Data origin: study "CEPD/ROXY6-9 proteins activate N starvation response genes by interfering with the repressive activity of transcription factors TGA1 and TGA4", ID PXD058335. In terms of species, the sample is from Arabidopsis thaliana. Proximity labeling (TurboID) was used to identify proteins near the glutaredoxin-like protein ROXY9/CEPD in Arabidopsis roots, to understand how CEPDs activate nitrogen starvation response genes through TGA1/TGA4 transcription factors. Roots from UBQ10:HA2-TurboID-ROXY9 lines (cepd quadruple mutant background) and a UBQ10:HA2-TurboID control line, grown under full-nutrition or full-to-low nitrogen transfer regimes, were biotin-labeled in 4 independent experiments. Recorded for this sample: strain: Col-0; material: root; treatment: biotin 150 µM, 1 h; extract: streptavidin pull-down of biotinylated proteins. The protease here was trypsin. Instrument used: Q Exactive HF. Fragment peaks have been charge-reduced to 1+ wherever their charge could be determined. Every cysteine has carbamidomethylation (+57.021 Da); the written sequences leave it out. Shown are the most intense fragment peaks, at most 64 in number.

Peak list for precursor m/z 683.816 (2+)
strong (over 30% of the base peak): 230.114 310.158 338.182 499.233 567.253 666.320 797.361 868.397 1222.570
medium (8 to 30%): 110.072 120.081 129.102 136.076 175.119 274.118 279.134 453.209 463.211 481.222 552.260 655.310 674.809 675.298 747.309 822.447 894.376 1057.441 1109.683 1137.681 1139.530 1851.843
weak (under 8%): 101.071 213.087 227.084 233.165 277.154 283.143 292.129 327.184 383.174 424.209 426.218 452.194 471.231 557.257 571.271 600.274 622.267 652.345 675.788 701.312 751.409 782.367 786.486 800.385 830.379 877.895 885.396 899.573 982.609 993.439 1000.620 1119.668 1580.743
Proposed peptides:
#1 GSK[+226.0776]AMVNDYR, probability 90%
Modified residues: biotinylation on K3 | Calculated monoisotopic mass: 1365.6169 Da | Stretches of unproven order: none
Ion assignments:
136.076 Imm-Y
175.119 y1
338.182 y2
426.218 internal-K[+226.0776]A
453.209 y3
481.222 b3-H2O
499.233 b3
552.260 b4-H2O
557.257 internal-K[+226.0776]AM
567.253 y4
655.310 y9++
666.320 y5
674.809 parent-H2O++
675.298 parent-NH3++
701.312 b5
782.367 b6-H2O
797.361 y6
800.385 b6
868.397 y7
1222.570 y8